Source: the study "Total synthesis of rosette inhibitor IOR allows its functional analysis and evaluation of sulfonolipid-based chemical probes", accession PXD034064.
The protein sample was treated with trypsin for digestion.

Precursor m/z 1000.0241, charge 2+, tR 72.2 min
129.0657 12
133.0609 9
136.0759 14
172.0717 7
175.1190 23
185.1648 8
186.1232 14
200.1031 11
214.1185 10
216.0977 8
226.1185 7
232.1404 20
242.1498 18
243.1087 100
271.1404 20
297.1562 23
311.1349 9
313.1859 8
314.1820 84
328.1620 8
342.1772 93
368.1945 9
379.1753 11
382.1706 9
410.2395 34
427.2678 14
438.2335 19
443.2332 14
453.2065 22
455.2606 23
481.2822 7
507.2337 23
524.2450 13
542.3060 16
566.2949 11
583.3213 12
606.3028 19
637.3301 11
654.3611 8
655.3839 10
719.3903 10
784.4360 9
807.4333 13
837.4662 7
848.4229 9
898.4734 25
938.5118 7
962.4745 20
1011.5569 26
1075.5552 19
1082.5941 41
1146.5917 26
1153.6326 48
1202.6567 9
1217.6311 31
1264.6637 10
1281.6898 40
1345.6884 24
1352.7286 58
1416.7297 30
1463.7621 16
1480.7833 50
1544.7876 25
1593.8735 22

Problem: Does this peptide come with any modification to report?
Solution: Yes, the following: oxidation on M17.

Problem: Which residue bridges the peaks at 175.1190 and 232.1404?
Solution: With a residue mass of 57.0215, glycine (G) matches the gap of 57.0214.

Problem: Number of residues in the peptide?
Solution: Length: 19 residues.

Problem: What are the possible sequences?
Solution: AGNVIQAQAALNEIVQM[Oxidation]GR
Confidence: 0.99
Also possible: none

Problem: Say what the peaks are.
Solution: 129.0657 b2, 172.0717 internal GN, 175.1190 y1, 186.1232 internal NV-CO, 200.1031 internal QA, 214.1185 internal NV, 232.1404 y2, 242.1498 internal IQ, 243.1087 b3, 271.1404 internal GNV, 313.1859 internal IQA, 314.1820 a4, 328.1620 internal QAQ, 342.1772 b4, 379.1753 y3, 427.2678 a5, 438.2335 b5-NH3, 443.2332 y4-CH4SO, 455.2606 b5, 507.2337 y4, 542.3060 y5-CH4SO, 566.2949 b6-NH3, 583.3213 b6, 606.3028 y5, 637.3301 b7-NH3, 654.3611 b7, 655.3839 y6-CH4SO, 719.3903 y6, 784.4360 y7-CH4SO, 848.4229 y7, 898.4734 y8-CH4SO, 962.4745 y8, 1011.5569 y9-CH4SO, 1075.5552 y9, 1082.5941 y10-CH4SO, 1146.5917 y10, 1153.6326 y11-CH4SO, 1217.6311 y11, 1281.6898 y12-CH4SO, 1345.6884 y12, 1352.7286 y13-CH4SO, 1416.7297 y13, 1480.7833 y14-CH4SO, 1544.7876 y14, 1593.8735 y15-CH4SO

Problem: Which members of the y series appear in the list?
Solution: y1, y2, y3, y4, y5, y6, y7, y8, y9, y10, y11, y12, y13 and y14.